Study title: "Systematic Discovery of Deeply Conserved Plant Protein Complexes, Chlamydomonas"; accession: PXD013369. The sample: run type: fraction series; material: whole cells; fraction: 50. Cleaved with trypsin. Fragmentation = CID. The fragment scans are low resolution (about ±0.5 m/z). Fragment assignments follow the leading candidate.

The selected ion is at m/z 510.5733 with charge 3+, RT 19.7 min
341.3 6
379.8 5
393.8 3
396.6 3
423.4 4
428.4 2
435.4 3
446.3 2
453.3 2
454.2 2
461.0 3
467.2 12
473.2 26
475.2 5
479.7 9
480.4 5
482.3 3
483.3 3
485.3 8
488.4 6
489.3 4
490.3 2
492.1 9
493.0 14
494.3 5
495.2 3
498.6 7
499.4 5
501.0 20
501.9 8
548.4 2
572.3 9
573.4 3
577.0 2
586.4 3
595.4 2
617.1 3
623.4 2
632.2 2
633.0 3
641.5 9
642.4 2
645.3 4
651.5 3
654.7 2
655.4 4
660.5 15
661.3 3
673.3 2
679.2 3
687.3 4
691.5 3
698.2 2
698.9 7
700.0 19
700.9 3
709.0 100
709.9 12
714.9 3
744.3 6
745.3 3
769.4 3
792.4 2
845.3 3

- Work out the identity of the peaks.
  341.3 y3 +PPK
428.4 y4 +S
485.3 y5 +G
572.3 y6 +S
687.3 y7 +D
744.3 y8 +G
660.5 y13^2
709.0 y14^2 +P
473.2 y14^3
623.4 b6
479.7 b9^2 +YGD
700.0 y14-H2O^2
467.2 y5-H2O or y14-H2O^3
573.4 y6 isotope
745.3 y8 isotope

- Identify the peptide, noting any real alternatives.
  IPSHMGYGDSGSPPK, probability 99%